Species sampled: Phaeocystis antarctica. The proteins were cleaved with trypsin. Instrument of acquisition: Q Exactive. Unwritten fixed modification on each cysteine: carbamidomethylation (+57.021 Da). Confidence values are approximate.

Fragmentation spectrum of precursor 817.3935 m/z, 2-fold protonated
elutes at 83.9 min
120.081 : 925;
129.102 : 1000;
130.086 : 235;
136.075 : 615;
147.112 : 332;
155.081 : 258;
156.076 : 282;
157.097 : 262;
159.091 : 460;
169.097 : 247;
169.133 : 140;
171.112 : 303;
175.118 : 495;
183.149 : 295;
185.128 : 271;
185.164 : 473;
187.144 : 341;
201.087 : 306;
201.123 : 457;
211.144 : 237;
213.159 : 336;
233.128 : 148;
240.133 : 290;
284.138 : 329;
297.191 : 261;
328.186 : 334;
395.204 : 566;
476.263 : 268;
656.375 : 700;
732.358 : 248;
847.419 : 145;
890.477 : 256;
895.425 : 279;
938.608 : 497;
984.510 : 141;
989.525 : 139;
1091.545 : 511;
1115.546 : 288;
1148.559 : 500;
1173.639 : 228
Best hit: AEGDLGPVYGWQWR
Assignment confidence: 0.90
Mods: none
Share of listed intensity explained: 24%
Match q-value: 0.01
Precursor neutral mass: 1632.772 Da
Residues the ladder does not order: A1-E2, G3-L5, P7-V8, G10-W13
Matched peaks:
175.118,y1
732.358,y5
895.425,y6
1091.545,y8
1148.559,y9
201.087,b2
136.075,imm. Y
159.091,imm. W